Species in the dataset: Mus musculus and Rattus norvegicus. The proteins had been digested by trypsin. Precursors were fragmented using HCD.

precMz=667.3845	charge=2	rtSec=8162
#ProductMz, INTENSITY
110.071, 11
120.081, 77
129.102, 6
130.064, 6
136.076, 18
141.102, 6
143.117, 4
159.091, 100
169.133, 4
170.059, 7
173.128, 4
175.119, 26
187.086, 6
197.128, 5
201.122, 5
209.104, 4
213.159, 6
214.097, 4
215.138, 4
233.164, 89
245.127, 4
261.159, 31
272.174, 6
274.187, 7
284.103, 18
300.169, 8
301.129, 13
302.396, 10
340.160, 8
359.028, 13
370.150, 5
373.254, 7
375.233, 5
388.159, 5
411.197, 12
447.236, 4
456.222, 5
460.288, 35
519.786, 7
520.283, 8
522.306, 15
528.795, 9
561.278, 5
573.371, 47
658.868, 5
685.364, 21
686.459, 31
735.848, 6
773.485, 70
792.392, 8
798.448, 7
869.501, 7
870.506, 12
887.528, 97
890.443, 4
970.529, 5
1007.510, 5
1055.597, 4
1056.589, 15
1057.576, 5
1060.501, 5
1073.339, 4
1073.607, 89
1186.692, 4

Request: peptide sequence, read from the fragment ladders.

Neutral mass 1332.754 Da (precursor m/z 667.3845, 2+).

y series, C-terminal end first, starting from the mass of water plus a proton (19.018):
y1 175.119: +156.101 = R
y2 274.187: +99.068 = V
y3 373.254: +99.067 = V
y4 460.288: +87.034 = S
y5 573.371: +113.083 = L/I
y6 686.459: +113.088 = L/I
y7 773.485: +87.026 = S
y8 887.528: +114.043 = N
y9 1073.607: +186.079 = W
y10 1186.692: +113.085 = L/I
Going from the last y ion to the whole peptide (MH+): 147.07 = F

b ions read from the N-terminal end; the starting point is a proton (1.007):
b2 261.159: +260.152 = a mass that would fit F + L/I
b3 447.236: +186.077 = W
b4 561.278: +114.042 = N

The matched peptide reads FLWNSLLSVVR and has a calculated mass of 1332.755 Da. These steps cannot tell L from I.

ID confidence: 0.99
Explained peaks: 159.091 is immonium W, 887.528 is y8, 1073.607 is y9, 233.164 is a2, 120.081 is immonium F, 773.485 is y7, 573.371 is y5, 460.288 is y4, 261.159 is b2, 686.459 is y6, 175.119 is y1, 1056.589 is y9-NH3, 301.129 is WN internal, 870.506 is y8-NH3, 528.795 is y9-NH3^2, 300.169 is LW internal, 274.187 is y2, 373.254 is y3, 272.174 is LW-CO internal, 561.278 is b4, 388.159 is WNS internal, 1057.576 is y9-NH3 M+1, 201.122 is SL internal, 658.868 is p-NH3^2, 370.150 is WNS-H2O internal, 1186.692 is y10, 1055.597 is y9-H2O, 173.128 is SL-CO internal, 447.236 is b3